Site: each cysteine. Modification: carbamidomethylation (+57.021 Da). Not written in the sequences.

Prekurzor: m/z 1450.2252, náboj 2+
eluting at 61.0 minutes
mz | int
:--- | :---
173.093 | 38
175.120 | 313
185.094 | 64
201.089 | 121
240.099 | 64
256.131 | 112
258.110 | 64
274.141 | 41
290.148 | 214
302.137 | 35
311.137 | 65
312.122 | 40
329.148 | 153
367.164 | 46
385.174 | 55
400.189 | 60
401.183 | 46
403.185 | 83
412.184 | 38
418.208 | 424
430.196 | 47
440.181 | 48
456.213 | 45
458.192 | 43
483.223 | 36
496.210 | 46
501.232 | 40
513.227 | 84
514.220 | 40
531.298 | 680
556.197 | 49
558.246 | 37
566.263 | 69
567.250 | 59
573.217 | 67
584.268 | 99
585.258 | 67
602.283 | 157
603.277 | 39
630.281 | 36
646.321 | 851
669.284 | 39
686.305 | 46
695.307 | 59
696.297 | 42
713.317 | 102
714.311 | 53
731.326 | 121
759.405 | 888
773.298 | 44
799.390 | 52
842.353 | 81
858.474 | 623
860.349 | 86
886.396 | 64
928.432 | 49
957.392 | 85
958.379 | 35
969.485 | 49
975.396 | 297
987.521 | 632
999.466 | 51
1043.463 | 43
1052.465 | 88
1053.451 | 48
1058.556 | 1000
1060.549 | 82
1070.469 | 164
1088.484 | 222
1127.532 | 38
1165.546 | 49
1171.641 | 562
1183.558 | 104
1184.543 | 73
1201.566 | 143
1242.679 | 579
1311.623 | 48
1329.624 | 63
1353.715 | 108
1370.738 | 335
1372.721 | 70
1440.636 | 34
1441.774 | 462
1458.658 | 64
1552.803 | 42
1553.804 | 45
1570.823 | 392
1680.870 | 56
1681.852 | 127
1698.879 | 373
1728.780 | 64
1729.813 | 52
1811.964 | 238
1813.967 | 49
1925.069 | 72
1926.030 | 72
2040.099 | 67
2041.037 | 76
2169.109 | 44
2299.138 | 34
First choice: TTAEQAEEDLLQEAQALAEVLDLQDR, almost certain, 99%
Backbone bonds with an ion: 21 of 25
Protein: Agouti-related protein (AGRP, O00253)
Location: 54-79
Species: Homo sapiens
Residues whose order the peaks leave open: T1-A3, Q5-A6, E8-D9
Assigned peaks: y1 at 175.12; y2 at 290.15; y3 at 418.21; y4 at 531.30; y5 at 646.32; y6 at 759.41; y7 at 858.47; y8 at 987.52; y9 at 1058.56; y10 at 1171.64; y11 at 1242.68; y12 at 1370.74; y13 at 1441.77; y14 at 1570.82; y15 at 1698.88; y16 at 1811.96; y19 at 2169.11; b3 at 274.14; b4 at 403.19; b6 at 602.28; b7 at 731.33; b9 at 975.40; b10 at 1088.48; b11 at 1201.57; b12 at 1329.62; b13 at 1458.66; y3-NH3 at 401.18; y12-NH3 at 1353.72; y14-H2O at 1552.80; y14-NH3 at 1553.80; y15-H2O at 1680.87; y15-NH3 at 1681.85; b2-H2O at 185.09; b3-H2O at 256.13; b4-H2O at 385.17; b5-NH3 at 514.22; b6-H2O at 584.27; b6-NH3 at 585.26; b7-H2O at 713.32; b8-H2O at 842.35; b9-H2O at 957.39; b9-NH3 at 958.38; b10-H2O at 1070.47; b11-H2O at 1183.56; b11-NH3 at 1184.54; b12-H2O at 1311.62; internal TA at 173.09; internal AE at 201.09; internal EQ-H2O at 240.10; internal EQ at 258.11; internal TAE at 302.14; internal AEQ-H2O at 311.14; internal AEQ at 329.15; internal TAEQ at 430.20; internal EQAE at 458.19

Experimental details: Taxon: Homo sapiens. The proteins underwent trypsin digestion. The peptide ions were fragmented by HCD.